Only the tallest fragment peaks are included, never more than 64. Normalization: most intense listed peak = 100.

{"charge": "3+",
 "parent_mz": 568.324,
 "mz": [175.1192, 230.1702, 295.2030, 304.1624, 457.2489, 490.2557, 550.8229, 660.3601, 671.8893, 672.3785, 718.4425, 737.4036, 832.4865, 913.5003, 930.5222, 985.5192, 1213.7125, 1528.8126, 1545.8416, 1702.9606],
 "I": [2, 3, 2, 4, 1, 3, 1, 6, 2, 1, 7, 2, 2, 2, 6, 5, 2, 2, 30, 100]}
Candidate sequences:
1) (tmt)-MEIGLPDEK(tmt)GR, 0.99
Molecular formula: C68[13C]8H129N17[15N]2O22S
Explained intensity: 77%
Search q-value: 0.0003
Source protein: Vesicle-fusing ATPase (Nsf, P46460)
Location: 393-403
Residues the ladder does not order: M1-E2, P6-D7, K9-G10
Assigned peaks: {"y1": 175.1192, "y3^2": 295.2030, "y4": 718.4425, "y6": 930.5222, "y8^2": 550.8229, "y9": 1213.7125, "b2": 490.2557, "b4": 660.3601, "b7": 985.5192, "y6-NH3": 913.5003, "y6-NH3^2": 457.2489, "precursor": 1702.9606, "cleaved tag": 230.1702}

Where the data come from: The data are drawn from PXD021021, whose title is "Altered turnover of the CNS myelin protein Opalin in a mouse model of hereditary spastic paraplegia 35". The sample was taken from Mus musculus. Sample conditions: material: brain myelin; mixed conditions: wild type and FA2H knockout at 6, 13 and 17 months. Digestion of the proteins employed trypsin. Run on LTQ Orbitrap Velos. Where isotope peaks gave a fragment's charge, it was converted to its singly charged m/z.